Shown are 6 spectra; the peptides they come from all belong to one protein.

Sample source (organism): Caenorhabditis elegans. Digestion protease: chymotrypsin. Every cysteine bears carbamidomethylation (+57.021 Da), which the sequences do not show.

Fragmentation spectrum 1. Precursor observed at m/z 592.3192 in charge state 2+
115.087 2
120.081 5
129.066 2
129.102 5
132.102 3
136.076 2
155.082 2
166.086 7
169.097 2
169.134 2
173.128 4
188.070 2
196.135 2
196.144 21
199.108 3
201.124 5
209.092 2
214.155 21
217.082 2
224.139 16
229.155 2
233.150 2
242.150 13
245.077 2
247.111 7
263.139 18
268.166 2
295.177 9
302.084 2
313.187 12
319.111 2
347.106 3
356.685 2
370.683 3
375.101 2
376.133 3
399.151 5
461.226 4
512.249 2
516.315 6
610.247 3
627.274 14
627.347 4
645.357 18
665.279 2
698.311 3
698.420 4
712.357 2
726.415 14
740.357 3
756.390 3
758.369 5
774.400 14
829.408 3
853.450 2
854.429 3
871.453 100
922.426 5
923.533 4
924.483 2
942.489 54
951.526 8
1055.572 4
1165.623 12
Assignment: QLAPEERDLL
P(correct): 99%
Explained peaks: 871.453 [y7] | 942.489 [y8] | 214.155 [a2] | 645.357 [y5] | 224.139 [b2-18] | 627.274 [int. PEERD] | 774.400 [y6] | 242.150 [b2] | 313.187 [b3] | 295.177 [b3-18] | 516.315 [y4] | 922.426 [b8-17] | 627.347 [y5-18] | 1055.572 [y9] | 461.226 [b8-18(2+)] | 740.357 [int. PEERDL] | 132.102 [y1] | 756.390 [y6-18] | 854.429 [y7-17] | 169.097 [int. AP] | 853.450 [y7-18] | 512.249 [int. PEER] | 924.483 [y8-18]

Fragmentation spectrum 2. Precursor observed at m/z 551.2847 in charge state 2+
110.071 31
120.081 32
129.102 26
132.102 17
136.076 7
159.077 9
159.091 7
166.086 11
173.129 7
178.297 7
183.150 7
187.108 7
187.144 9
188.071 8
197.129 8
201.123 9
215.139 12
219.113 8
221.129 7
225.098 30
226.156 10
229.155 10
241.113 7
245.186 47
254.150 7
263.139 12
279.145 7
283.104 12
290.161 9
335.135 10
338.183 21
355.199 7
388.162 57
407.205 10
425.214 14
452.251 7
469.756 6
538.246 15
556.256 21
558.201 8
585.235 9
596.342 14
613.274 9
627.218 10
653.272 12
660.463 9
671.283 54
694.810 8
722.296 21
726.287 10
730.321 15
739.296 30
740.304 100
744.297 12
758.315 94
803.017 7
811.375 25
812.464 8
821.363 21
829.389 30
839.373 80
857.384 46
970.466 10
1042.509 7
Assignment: HSISMDSVIL
P(correct): 99%
Explained peaks: 740.304 [b7-18] | 758.315 [b7] | 839.373 [b8-18] | 671.283 [b6] | 245.186 [y2] | 857.384 [b8] | 110.071 [imm(H)] | 829.389 [a8] | 225.098 [b2] | 556.256 [b5] | 338.183 [b3] | 132.102 [y1] | 730.321 [a7] | 538.246 [b5-18] | 425.214 [b4] | 653.272 [b6-18] | 407.205 [b4-18] | 970.466 [b9] | 201.123 [int. SI] | 173.129 [int. SI-28] | 187.108 [int. SV]

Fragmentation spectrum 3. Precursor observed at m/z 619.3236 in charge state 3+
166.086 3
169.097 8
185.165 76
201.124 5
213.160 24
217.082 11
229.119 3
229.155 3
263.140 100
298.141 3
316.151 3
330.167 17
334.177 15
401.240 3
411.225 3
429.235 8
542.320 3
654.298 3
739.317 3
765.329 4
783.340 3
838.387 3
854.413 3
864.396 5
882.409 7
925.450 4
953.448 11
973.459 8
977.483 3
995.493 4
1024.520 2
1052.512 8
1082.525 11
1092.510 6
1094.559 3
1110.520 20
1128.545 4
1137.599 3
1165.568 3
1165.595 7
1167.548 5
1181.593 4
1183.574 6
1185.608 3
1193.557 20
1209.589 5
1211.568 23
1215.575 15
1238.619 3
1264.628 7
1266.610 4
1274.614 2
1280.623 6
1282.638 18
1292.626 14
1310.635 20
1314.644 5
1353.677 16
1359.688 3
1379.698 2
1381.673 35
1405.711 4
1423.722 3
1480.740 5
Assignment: LVTDLVSADRDHTVAPF
P(correct): 99%
Explained peaks: 263.140 [y2] | 185.165 [a2] | 213.160 [b2] | 330.167 [int. TDL] | 1215.575 [y11] | 334.177 [y3] | 217.082 [int. TD] | 169.097 [int. AP] | 429.235 [b4] | 201.124 [int. VT] | 1314.644 [y12] | 925.450 [y8-17] | 1405.711 [b13-18] | 1128.545 [y10] | 166.086 [y1] | 316.151 [int. VTD] | 401.240 [a4] | 1423.722 [b13] | 298.141 [int. VTD-18] | 229.119 [int. DL] | 411.225 [b4-18] | 1185.608 [b11] | 542.320 [b5]

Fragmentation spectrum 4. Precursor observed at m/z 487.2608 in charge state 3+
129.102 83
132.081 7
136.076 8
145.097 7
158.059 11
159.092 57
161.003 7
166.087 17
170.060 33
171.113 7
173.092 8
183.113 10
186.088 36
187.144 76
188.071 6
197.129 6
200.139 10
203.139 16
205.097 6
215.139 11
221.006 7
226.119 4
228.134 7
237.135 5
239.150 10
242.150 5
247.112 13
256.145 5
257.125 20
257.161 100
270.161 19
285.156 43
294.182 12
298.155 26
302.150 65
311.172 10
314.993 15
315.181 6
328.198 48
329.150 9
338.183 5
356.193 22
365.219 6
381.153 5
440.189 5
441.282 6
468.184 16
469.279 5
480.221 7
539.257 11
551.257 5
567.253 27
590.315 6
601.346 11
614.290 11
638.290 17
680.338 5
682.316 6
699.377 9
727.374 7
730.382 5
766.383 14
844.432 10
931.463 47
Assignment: WKTISGGEHVAKF
P(correct): 99%
Explained peaks: 159.092 [imm(W)] | 931.463 [y9] | 298.155 [b2-17] | 166.087 [y1] | 294.182 [y2] | 601.346 [y5] | 183.113 [y3(2+)] | 844.432 [y8] | 315.181 [b2] | 365.219 [y3] | 730.382 [b7]

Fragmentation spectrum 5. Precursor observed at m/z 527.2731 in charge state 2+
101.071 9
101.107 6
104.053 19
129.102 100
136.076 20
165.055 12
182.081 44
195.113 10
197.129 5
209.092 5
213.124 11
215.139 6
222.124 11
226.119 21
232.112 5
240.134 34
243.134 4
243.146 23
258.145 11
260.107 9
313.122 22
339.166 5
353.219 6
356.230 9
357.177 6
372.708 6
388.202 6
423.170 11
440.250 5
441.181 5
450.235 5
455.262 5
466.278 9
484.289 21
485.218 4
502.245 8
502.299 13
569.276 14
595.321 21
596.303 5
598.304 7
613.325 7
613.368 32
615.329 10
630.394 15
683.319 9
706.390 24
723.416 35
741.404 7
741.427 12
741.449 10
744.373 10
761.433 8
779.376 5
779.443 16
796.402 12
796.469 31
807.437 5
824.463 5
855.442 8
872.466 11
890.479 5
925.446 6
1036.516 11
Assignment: KEINKQMY
P(correct): 99%
Explained peaks: 182.081 [y1] | 723.416 [b6-18] | 240.134 [b2-18] | 613.368 [b5] | 313.122 [y2] | 484.289 [int. INKQ] | 136.076 [imm(Y)] | 104.053 [imm(M)] | 569.276 [y4] | 741.427 [b6] | 796.402 [y6] | 423.170 [y3-18] | 258.145 [b2] | 872.466 [b7] | 356.230 [int. INK] | 101.071 [imm(Q)] | 683.319 [y5] | 855.442 [b7-17] | 502.245 [int. NKQM] | 353.219 [b3-18] | 925.446 [y7] | 357.177 [int. EIN] | 388.202 [int. KQM] | 101.107 [a1] | 441.181 [y3] | 339.166 [int. EIN-18] | 779.376 [y6-17]

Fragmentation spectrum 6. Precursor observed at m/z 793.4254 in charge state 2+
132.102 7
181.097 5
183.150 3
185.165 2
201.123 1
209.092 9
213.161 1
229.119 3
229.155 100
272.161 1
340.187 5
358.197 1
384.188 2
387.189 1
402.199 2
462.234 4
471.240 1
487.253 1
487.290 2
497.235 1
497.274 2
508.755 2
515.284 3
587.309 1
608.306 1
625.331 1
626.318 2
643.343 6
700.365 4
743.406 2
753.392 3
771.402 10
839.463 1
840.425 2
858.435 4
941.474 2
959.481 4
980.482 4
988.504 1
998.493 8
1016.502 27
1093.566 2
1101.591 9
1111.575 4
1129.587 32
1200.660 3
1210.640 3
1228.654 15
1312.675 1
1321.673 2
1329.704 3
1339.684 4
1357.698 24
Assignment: KGSELQGASTGLVEPL
P(correct): 99%
Explained peaks: 229.155 [y2] | 1129.587 [b12] | 1016.502 [b11] | 1357.698 [b14] | 1228.654 [b13] | 771.402 [b8] | 1101.591 [a12] | 998.493 [b11-18] | 132.102 [y1] | 643.343 [b6] | 340.187 [y3-18] | 1111.575 [b12-18] | 1339.684 [b14-18] | 858.435 [b9] | 700.365 [b7] | 959.481 [b10] | 1210.640 [b13-18] | 1200.660 [a13] | 1329.704 [a14] | 515.284 [b5] | 229.119 [int. VE] | 753.392 [b8-18] | 840.425 [b9-18] | 626.318 [b6-17] | 941.474 [b10-18] | 743.406 [a8] | 487.290 [a5] | 384.188 [b4-18] | 508.755 [b11(2+)] | 497.274 [b5-18] | 402.199 [b4] | 185.165 [int. LV-28] | 358.197 [y3] | 471.240 [b10-18(2+)] | 387.189 [int. GSEL] | 625.331 [b6-18] | 213.161 [int. LV] | 201.123 [int. VE-28] | 988.504 [a11] | 272.161 [int. TGL]

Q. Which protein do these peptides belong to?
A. Pre-rRNA-processing protein pro-1 (pro-1, Q22006).

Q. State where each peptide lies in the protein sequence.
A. KGSELQGASTGLVEPL (47-62), LVTDLVSADRDHTVAPF (166-182), HSISMDSVIL (217-226), QLAPEERDLL (262-271), WKTISGGEHVAKF (342-354), KEINKQMY (510-517).

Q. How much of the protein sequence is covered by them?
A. 74 of 529 residues (14%).